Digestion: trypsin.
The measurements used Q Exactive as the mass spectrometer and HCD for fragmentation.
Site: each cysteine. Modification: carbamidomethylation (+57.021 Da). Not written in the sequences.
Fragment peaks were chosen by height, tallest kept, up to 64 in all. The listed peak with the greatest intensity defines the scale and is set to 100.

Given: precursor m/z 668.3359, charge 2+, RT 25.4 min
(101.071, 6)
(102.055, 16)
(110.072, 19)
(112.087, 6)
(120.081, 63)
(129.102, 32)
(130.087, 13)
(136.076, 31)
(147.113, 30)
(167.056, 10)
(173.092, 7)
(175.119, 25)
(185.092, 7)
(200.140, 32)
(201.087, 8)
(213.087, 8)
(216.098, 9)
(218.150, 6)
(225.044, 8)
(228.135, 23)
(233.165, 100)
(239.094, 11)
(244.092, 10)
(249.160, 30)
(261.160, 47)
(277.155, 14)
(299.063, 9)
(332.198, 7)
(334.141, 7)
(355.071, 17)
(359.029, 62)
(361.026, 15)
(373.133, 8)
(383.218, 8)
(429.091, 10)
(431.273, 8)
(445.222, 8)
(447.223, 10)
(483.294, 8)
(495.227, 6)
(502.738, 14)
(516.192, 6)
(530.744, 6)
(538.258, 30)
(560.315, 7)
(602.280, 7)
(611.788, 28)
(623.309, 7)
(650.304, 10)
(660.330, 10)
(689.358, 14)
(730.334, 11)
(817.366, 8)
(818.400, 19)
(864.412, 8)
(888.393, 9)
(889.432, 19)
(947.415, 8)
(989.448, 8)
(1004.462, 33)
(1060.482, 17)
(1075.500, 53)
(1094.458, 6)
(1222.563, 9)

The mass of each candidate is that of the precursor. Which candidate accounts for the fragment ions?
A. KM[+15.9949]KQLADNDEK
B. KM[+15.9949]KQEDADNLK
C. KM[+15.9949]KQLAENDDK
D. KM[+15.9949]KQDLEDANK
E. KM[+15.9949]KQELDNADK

Final answer: D, KM[+15.9949]KQDLEDANK. In terms of matched b and y ions, the counts are 1 for A, 2 for B, 1 for C, 11 for D and 4 for E.

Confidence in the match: 0.99
Explained peaks:
b9: 1075.500
y2: 261.160
b8: 1004.462
y1-18: 129.102
b9(2+): 538.258
y1: 147.113
b7: 889.432
immonium E: 102.055
y6: 689.358
b8(2+): 502.738
y1-17: 130.087
y4: 447.223
b7(2+): 445.222
y3: 332.198
immonium Q: 101.071
Further peaks fit a co-eluting peptide: YLATASTMDHAR, charge 2, m/z 668.83; its peaks: y1 175.119, b2 277.155, y3 383.218, y6 730.334, y7 817.366, y8 888.393, y9 989.448, y10 1060.482